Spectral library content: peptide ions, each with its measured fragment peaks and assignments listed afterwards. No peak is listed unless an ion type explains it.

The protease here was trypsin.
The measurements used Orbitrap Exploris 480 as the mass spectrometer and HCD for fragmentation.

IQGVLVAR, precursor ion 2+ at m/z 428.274
101.0709(0.028) = imm Q
129.1022(0.059) = int. GV-CO
157.0970(0.013) = int. GV
158.0922(0.020) = y1-NH3
175.1189(0.105) = y1
185.1648(0.011) = int. VL-CO
186.0872(0.016) = int. QG
213.1602(0.010) = int. VL
214.1549(0.026) = a2
225.1233(0.108) = b2-NH3
229.1297(0.017) = y2-NH3
242.1498(0.190) = b2
246.1558(0.063) = y2
270.1808(0.039) = int. GVL
285.1559(0.017) = int. QGV
299.1714(0.063) = b3
328.1979(0.020) = y3-NH3
345.2242(0.080) = y3
369.2494(0.013) = int. GVLV
370.2453(0.024) = a4
371.7315(0.018) = y7²⁺
381.2130(0.027) = b4-NH3
398.2397(0.013) = b4
441.2829(0.012) = y4-NH3
458.3084(0.190) = y4
557.3771(0.066) = y5
597.3708(0.018) = y6-NH3
614.3984(1.000) = y6
725.4307(0.178) = y7-NH3
742.4573(0.134) = y7
Chance of being right: 98%